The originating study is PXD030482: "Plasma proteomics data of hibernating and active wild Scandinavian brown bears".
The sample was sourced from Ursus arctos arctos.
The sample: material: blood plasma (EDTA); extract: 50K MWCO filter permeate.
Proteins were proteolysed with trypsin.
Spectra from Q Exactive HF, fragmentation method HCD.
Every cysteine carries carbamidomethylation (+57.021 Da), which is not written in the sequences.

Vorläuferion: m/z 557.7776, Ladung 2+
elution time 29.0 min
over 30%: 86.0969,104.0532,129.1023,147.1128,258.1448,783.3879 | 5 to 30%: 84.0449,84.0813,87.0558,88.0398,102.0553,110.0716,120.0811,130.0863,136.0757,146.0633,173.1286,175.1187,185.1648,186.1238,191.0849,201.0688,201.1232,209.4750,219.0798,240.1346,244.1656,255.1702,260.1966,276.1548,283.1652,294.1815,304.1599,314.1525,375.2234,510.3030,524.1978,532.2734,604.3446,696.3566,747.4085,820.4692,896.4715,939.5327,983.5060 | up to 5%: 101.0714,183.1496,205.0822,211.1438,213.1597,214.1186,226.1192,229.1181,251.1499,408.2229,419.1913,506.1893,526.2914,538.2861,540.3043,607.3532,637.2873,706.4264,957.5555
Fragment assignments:
mz,ion
147.1128,y1 +K
260.1966,y2 +L
375.2234,y3 +D
538.2861,y4 +Y
696.3566,y6 +GT
783.3879,y7 +S
896.4715,y8 +I
983.5060,y9 +S
219.0798,b2 +MS
419.1913,b4 +IS
129.1023,y1-H2O
130.0863,y1-NH3
201.0688,b2-H2O
314.1525,b3-H2O
191.0849,a2
173.1286,SI-CO internal
201.1232,SI internal
229.1181,DL internal
240.1346,ISG-H2O internal
258.1448,ISG internal
84.0813,K-NH3 immonium
86.0969,L/I immonium
88.0398,D immonium
104.0532,M immonium
136.0757,Y immonium
What it could be: {"MSISGTYDLK": "99%"}
Modifications: none | Elemental formula: C48H79N11O17S | Intensity explained: 61% | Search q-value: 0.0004 | Measured neutral mass: 1113.541 Da | Order not fixed by the main ion series: G5-T6